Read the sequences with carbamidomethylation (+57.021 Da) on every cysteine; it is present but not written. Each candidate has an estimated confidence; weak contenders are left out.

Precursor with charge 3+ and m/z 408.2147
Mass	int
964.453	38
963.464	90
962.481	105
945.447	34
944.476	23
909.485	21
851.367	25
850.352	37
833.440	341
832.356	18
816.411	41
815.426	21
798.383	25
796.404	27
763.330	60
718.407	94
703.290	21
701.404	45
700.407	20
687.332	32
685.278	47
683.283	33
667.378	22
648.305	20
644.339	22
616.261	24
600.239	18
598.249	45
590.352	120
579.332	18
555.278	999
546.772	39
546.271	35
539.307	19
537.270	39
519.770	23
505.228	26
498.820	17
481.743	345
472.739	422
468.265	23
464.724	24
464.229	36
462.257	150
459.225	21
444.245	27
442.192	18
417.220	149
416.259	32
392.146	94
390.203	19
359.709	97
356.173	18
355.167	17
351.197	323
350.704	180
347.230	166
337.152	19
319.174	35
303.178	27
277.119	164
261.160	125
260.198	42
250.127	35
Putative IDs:
1. LFEDQKDSIK - near certain, 99%
Backbone bonds with an ion: 8 of 9; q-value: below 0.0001; Source protein: PrkA protein (prkA, Q1D060); Location: 625-634; Neutral mass: 1221.622 Da; Order not shown by the fragments: I9-K10
Peak assignments:
| m/z | ion |
|---|---|
| 260.198 | y2 |
| 261.160 | b2 |
| 277.119 | internal FE |
| 347.230 | y3 |
| 350.704 | y6-H2O++ |
| 351.197 | y6-NH3++ |
| 359.709 | y6++ |
| 390.203 | b3 |
| 392.146 | internal FED |
| 417.220 | y7++ |
| 444.245 | y4-H2O |
| 462.257 | y4 |
| 472.739 | y8-H2O++ |
| 481.743 | y8++ |
| 505.228 | b4 |
| 546.271 | y9-H2O++ |
| 546.772 | y9-H2O++ iso1 |
| 555.278 | y9++ |
| 590.352 | y5 |
| 616.261 | b5-NH3 |
| 718.407 | y6 |
| 815.426 | y7-H2O |
| 816.411 | y7-NH3 |
| 833.440 | y7 |
| 944.476 | y8-H2O |
| 962.481 | y8 |

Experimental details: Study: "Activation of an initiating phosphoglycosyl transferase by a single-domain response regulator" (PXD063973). Derived from Myxococcus xanthus DK 1622. The sample: strain: DK1622 background; material: cells. The peptides result from digestion with trypsin. Measured on Orbitrap Exploris 480 (HCD).